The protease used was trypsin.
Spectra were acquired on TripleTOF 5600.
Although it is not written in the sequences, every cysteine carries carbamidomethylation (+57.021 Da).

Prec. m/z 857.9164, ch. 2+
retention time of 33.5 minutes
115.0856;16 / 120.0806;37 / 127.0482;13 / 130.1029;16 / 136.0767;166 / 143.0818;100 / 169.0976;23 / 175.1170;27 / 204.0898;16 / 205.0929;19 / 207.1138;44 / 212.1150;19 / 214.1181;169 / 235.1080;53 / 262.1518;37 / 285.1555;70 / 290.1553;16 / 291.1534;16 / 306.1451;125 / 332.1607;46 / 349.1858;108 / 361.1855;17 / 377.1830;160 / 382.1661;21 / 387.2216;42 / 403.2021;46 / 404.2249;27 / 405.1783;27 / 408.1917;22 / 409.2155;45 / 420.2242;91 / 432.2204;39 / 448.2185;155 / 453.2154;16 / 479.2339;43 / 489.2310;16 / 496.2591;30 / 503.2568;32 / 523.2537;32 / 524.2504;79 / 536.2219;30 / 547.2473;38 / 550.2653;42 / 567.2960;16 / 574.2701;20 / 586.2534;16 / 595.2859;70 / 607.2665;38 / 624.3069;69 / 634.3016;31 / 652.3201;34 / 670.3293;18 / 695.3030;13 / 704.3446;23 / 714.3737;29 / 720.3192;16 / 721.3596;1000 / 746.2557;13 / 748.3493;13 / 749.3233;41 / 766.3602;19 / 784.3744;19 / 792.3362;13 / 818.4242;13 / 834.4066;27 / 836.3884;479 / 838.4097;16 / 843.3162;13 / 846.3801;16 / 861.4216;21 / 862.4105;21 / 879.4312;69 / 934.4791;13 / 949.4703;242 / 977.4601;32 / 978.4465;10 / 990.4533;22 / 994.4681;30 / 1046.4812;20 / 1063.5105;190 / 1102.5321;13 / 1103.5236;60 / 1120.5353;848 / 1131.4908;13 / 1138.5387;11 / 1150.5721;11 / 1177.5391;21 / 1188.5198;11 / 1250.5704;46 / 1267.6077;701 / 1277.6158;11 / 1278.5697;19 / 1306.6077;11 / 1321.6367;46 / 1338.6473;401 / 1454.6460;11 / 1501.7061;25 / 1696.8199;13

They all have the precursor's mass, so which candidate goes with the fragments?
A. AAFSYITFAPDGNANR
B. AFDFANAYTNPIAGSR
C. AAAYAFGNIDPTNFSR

C fits best. Matching the b and y ions to the spectrum gives 5 for A, 2 for B and 24 for C.

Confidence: confident, 99%
Matched peaks:
175.12: y1
262.15: y2
409.22: y3
523.25: y4
624.31: y5
721.36: y6
836.39: y7
949.47: y8
1063.51: y9
1120.54: y10
1267.61: y11
634.30: y11(2+)
1338.65: y12
1501.71: y13
143.08: b2
214.12: b3
377.18: b4
448.22: b5
595.29: b6
652.32: b7
766.36: b8
879.43: b9
994.47: b10
1306.61: b13
704.34: y6-NH3
1046.48: y9-NH3
1102.53: y10-H2O
1103.52: y10-NH3
1250.57: y11-NH3
1321.64: y12-NH3
748.35: b8-H2O
749.32: b8-NH3
861.42: b9-H2O
862.41: b9-NH3
115.09: a2
349.19: a4
420.22: a5
207.11: int AY-CO
235.11: int AY
285.16: int GNI
306.15: int AAY
432.22: int FGNI
453.22: int AYAF
547.25: int PTNFS
120.08: immonium F
136.08: immonium Y